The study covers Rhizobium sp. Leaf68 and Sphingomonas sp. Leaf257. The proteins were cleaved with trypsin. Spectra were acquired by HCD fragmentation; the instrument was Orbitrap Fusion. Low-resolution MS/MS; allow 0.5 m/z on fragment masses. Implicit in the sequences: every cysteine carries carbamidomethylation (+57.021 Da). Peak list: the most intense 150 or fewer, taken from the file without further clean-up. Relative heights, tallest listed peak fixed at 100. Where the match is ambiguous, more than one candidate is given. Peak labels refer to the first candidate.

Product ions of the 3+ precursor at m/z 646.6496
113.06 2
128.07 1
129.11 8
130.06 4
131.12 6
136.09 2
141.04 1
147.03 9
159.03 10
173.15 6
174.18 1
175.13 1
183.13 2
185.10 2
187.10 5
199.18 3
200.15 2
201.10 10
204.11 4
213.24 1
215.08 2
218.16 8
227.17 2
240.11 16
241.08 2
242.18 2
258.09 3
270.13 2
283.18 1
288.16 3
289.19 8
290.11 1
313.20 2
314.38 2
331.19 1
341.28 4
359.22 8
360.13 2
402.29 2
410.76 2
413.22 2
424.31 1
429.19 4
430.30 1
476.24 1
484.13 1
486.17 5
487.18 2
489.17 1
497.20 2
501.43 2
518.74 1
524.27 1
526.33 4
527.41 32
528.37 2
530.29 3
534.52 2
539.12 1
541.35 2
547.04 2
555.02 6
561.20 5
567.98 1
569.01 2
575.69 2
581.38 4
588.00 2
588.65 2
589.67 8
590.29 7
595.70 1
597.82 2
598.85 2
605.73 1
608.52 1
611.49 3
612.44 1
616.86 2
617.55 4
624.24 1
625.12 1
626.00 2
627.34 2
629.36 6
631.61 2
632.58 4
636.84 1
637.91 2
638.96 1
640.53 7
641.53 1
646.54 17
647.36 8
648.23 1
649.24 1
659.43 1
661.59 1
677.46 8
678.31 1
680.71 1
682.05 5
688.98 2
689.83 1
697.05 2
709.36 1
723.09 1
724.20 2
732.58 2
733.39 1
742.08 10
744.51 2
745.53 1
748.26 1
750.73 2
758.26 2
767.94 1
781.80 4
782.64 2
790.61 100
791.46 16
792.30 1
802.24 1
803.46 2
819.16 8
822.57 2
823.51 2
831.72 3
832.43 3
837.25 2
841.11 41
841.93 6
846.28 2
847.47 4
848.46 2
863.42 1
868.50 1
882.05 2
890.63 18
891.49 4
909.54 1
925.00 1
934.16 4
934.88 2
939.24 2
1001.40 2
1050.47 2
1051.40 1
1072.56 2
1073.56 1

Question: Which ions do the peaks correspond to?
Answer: 147.03: y1 +K, 218.16: y2 +A, 289.19: y3 +A, 402.29: y4 +I, 530.29: y5 +Q, 822.57: y7 +YE, 677.46: y11^2+, 742.08: y12^2+ +E, 790.61: y13^2+ +P, 527.41: y13^3+, 841.11: y14^2+ +T, 890.63: y15^2+ +V, 159.03: b2 +AS, 258.09: b3 +V, 359.22: b4 +T, 501.43: b9^2+, 129.11: y1-18, 201.10: y2-17, 240.11: b3-18, 131.12: a2, 136.09: immonium Y, 360.13: b4 M+1

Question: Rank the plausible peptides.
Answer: ASVTPEMERDYEQIAAK
Chance of being right: 99%

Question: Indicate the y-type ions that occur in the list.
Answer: y1, y2, y3, y4, y5, y7, y11, y12, y13, y14 and y15.

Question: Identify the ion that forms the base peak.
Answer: The peak at m/z 790.61 is y13^2+: the last 13 residues (PEMERDYEQIAAK), charge 2+.

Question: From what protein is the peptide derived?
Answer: CDC48 family AAA ATPase (HKX05_11800, A0A7Y7URY0, Sphingomonas sanguinis), residues 720 to 736; number of other genes with the same peptide: 2.